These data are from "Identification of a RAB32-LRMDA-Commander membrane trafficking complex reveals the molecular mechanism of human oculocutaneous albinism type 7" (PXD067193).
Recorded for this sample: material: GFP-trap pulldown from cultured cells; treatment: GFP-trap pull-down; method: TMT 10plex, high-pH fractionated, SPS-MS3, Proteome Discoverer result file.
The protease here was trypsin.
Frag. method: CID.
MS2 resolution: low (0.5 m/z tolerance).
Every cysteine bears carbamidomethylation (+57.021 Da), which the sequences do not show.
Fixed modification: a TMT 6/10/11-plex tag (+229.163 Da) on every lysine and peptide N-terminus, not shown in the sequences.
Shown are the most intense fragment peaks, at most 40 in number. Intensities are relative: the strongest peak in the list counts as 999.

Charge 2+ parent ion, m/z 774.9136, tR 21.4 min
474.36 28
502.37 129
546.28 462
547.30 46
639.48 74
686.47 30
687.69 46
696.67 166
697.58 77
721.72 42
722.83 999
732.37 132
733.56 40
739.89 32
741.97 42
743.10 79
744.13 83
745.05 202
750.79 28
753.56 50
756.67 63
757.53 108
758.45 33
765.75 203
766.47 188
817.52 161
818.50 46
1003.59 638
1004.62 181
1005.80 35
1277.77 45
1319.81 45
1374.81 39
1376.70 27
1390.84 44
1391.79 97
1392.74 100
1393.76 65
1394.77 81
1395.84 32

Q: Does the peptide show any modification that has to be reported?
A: Modifications to report: none.

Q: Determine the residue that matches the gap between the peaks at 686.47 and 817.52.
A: With a residue mass of 131.04, methionine (M) matches the gap of 131.05.

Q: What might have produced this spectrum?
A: GSGDGEMGKPR
Match probability: 0.99

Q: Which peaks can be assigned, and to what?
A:
y7	1003.59
b4	546.28
p-H2O++	765.75
y7 isotope	1004.62
y5	817.52
b6	732.37
y7++	502.37
b4 isotope	547.30
y5 isotope	818.50
b9	1277.77
b6 isotope	733.56
b10	1374.81
y4	686.47

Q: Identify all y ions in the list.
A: y4, y5 and y7.